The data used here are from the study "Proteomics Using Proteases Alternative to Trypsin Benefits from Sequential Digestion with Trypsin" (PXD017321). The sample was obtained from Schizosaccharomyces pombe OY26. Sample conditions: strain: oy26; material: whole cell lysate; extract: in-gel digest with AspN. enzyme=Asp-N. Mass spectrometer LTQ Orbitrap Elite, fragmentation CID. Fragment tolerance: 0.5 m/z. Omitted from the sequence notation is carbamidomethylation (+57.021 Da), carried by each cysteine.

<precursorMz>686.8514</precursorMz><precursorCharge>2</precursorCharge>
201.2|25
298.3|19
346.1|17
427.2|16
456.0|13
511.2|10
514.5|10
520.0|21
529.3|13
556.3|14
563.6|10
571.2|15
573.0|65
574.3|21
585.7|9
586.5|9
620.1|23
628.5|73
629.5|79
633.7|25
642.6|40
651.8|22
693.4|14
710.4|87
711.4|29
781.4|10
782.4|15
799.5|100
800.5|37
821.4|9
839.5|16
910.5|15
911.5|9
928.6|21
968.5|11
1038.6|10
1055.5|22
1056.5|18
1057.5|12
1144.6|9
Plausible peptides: {"DLSEEPKKENIA": "99%"}
Formula: C58H97N15O23
Monoisotopic mass: 1371.6882 Da
Precursor error: +0.1 ppm
Backbone bonds with an ion: 6 of 11
Protein match: Fructose-bisphosphate aldolase (fba1, P36580)
Observed mass: 1371.688 Da
Fragment ions: 799.5 is y7; 928.6 is y8 +E; 1057.5 is y9 +E; 1144.6 is y10 +S; 573.0 is y10++; 629.5 is y11++ +L; 642.6 is b11++; 298.3 is b3-H2O; 427.2 is b4-H2O; 556.3 is b5-H2O; 781.4 is b7-H2O; 1038.6 is b9-H2O; 201.2 is a2; 574.3 is b5 or y5; 782.4 is b7-NH3 or y7-NH3; 910.5 is y8-H2O or b8-NH3; 800.5 is y7 13C